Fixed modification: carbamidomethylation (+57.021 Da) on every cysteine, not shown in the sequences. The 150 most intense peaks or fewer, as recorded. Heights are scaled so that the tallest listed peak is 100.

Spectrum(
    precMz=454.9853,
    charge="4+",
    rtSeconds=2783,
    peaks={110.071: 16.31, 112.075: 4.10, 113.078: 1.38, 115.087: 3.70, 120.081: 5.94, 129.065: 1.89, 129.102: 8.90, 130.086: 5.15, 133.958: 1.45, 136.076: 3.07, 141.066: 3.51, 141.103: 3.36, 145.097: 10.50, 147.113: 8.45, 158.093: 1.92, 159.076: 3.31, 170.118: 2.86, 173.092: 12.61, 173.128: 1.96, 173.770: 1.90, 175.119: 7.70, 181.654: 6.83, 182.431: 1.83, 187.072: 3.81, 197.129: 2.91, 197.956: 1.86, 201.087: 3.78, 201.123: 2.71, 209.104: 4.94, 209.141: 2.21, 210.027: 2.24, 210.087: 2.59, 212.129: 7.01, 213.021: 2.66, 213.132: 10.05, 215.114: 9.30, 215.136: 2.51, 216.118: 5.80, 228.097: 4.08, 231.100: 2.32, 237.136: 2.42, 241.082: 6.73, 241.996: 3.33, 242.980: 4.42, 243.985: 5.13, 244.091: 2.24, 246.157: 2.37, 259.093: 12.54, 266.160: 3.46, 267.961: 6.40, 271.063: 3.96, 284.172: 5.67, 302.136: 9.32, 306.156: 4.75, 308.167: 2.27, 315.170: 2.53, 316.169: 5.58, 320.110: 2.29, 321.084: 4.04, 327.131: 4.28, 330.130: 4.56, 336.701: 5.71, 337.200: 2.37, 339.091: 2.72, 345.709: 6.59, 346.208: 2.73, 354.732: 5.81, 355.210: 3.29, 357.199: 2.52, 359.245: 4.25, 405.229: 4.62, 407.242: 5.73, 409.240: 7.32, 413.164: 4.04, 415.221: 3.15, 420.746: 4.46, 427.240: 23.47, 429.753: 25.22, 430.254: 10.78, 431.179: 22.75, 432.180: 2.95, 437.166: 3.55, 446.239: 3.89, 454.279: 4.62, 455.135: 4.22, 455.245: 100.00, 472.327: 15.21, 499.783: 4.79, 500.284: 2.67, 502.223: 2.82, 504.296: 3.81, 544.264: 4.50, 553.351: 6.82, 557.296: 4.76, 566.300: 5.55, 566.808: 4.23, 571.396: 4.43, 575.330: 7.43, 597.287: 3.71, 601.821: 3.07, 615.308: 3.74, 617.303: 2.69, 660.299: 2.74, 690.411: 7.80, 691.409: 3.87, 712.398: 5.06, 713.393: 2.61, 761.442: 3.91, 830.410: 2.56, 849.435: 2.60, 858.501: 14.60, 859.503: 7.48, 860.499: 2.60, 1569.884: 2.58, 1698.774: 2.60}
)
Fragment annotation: 147.113 is y(1); 284.172 is y(2); 355.210 is y(3); 553.351 is y(5); 690.411 is y(6); 345.709 is y(6)++; 761.442 is y(7); 858.501 is y(8); 429.753 is y(8)++; 566.300 is y(11)++; 601.821 is y(12)++; 173.092 is b(2); 302.136 is b(3); 431.179 is b(4); 544.264 is b(5); 615.308 is b(6); 129.102 is y(1)-H2O; 130.086 is y(1)-NH3; 266.160 is y(2)-H2O; 337.200 is y(3)-H2O; 499.783 is y(10)-H2O++; 557.296 is y(11)-H2O++; 849.435 is y(17)-H2O++; 413.164 is b(4)-H2O; 597.287 is b(6)-H2O; 145.097 is a(2); 306.156 is int PAH; 330.130 is int AEE; 405.229 is int PAHV; 407.242 is int AHVV; 504.296 is int PAHVV; 575.330 is int PAHVVA; 110.071 is immonium H; 346.208 is y(6)++ isotope; 430.254 is y(8)++ isotope; 432.180 is b(4) isotope; 500.284 is y(10)-H2O++ isotope; 691.409 is y(6) isotope; 859.503 is y(8) isotope; 860.499 is y(8) 2nd isotope
Candidate sequences:
1) TAEEIAADGTPAHVVAHK (high, 99%)
Molecular formula: C78H125N23O27
Monoisotopic mass: 1815.9115 Da
Share of listed intensity explained: 39%
Bond coverage: 13 of 17
Species: Mycobacterium tuberculosis
Residues the ladder does not order: T1-A2, D8-T10

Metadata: Material from Mycobacterium tuberculosis H37Rv was analysed. Enzymatic digestion was performed using trypsin. Data acquired on Orbitrap Eclipse.